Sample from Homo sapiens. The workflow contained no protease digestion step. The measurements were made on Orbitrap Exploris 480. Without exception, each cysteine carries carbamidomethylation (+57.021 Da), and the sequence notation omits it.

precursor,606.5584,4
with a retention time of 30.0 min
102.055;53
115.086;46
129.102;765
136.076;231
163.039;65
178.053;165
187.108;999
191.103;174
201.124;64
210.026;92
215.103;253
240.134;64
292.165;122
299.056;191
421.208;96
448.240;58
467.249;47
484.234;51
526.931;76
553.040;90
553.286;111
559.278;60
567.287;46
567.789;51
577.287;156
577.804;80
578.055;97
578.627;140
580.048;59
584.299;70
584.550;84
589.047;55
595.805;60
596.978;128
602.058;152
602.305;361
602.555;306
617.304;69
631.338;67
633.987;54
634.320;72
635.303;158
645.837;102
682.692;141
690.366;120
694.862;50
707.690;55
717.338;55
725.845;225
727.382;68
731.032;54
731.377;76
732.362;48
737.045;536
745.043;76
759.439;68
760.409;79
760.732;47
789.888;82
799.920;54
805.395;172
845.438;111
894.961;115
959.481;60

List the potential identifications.
DVYKEPLKCGVSNKDIEKETA
Confidence: confident, 99%

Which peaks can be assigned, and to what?
y2: 191.103
y4: 448.240
y5: 577.287
y6: 690.366
y7: 805.395
y8 2+: 467.249
y10 2+: 567.789
y12 2+: 645.837
y13 2+: 725.845
y13 3+: 484.234
y14 2+: 789.888
y14 3+: 526.931
y16 2+: 894.961
y16 3+: 596.978
y17 2+: 959.481
y18 3+: 682.692
y19 3+: 737.045
y20 4+: 577.804
b2: 215.103
b5: 635.303
b6: 732.362
b7: 845.438
b9 2+: 567.287
b10 2+: 595.805
b15 3+: 578.627
b19 3+: 745.043
y5-H2O: 559.278
y13-NH3 2+: 717.338
a2: 187.108
precursor-H2O 4+: 602.058
precursor-NH3 4+: 602.305
internal YK: 292.165
internal YKE: 421.208
immonium E: 102.055
immonium Y: 136.076
y20 4+ 13C: 578.055
precursor-NH3 4+ 13C: 602.555